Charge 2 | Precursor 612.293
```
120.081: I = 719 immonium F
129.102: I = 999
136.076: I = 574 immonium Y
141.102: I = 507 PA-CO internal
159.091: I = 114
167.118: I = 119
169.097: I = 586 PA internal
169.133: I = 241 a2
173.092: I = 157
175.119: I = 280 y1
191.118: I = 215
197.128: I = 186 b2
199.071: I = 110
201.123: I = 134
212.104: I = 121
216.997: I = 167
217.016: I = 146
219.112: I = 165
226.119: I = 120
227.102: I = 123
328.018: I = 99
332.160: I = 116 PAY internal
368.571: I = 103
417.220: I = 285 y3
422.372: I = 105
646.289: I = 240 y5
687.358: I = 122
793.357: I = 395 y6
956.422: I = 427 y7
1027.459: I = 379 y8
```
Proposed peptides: {"VPAYFNDNQR": 0.99}
Formula: C54H78N16O17; Monoisotopic mass: 1222.5731 Da; Matched intensity: 61%; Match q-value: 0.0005

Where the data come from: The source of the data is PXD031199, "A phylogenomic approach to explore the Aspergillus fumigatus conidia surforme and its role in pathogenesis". Conditions of this sample: material: conidial surface peptides (trypsin shaving); medium: potato dextrose agar. The protease here was trypsin. Spectrometer: Q Exactive HF.